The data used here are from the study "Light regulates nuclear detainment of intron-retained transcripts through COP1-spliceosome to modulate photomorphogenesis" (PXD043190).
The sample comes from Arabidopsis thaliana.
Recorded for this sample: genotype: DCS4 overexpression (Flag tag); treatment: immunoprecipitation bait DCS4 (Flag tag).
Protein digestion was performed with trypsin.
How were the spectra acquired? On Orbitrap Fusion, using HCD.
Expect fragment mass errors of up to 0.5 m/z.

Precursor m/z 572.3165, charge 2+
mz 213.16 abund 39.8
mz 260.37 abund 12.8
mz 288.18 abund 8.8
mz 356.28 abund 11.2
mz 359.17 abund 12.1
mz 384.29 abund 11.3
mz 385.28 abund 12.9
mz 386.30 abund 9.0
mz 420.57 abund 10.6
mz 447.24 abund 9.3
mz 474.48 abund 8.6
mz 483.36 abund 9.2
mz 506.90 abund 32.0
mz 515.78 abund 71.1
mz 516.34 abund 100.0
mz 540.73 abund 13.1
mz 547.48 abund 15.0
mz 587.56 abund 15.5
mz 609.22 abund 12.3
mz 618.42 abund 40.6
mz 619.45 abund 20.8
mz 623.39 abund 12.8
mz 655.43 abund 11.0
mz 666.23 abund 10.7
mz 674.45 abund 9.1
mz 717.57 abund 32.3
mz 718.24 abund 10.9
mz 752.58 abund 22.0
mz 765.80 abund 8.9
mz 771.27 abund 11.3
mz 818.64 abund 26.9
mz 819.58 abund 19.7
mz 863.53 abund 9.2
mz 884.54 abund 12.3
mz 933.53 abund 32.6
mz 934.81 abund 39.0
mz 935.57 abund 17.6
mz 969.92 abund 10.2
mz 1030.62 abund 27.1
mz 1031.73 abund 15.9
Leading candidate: IPDTVASEAIK, 99%
Modifications: none
Formula: C50H86N12O18
Calculated mass: 1142.6183 Da
Error: +0.1 ppm
Explained intensity: 42%
Fragment matches:
260.37 y2
506.90 y10-H2O^2+
515.78 y10^2+
547.48 y5
618.42 y6
619.45 y6 iso1
717.57 y7
818.64 y8
884.54 b9
933.53 y9
1030.62 y10
1031.73 y10 iso1